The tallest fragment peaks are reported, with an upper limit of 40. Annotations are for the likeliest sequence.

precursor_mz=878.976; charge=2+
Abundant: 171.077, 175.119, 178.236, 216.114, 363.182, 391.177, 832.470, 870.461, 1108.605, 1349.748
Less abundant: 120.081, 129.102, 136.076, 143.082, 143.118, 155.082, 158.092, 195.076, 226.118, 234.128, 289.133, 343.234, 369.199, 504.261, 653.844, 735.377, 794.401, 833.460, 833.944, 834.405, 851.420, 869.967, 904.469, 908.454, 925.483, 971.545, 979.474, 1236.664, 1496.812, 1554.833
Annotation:
mz,ion
120.081,F immonium
136.076,Y immonium
158.092,y(1)-NH3
175.119,y(1)
216.114,a(1)
226.118,int PQ
363.182,a(2)
391.177,b(2)
504.261,b(3)
653.844,b(10)++
735.377,b(11)++
832.470,y(7)
869.967,precursor-H2O++
870.461,precursor-NH3++
908.454,b(6)-NH3
925.483,b(6)
971.545,y(8)-NH3
1108.605,y(9)-NH3
1236.664,y(10)-NH3
1349.748,y(11)-NH3
1496.812,y(12)-NH3
Best match: (+57.02)-WFLQHRPQVGYIR 0.75

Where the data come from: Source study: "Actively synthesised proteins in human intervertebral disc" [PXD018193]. Biological source: Homo sapiens. The study examines newly synthesised proteins in human intervertebral disc tissue to compare young (scoliosis surgery) and aged degenerated discs. Nucleus pulposus and annulus fibrosus explants were cultured ex vivo with heavy arginine and lysine so that only newly made proteins carry the label. Sample details: material: nucleus pulposus; treatment: ex vivo explant culture with heavy arginine and lysine in hypoxia (1% oxygen); time: 7 days; medium: arginine- and lysine-free alpha-MEM with 10% dialysed FBS, Arg6 and Lys4. Proteins were subjected to digestion with trypsin. Instrument: Orbitrap Fusion Lumos; fragmentation: HCD.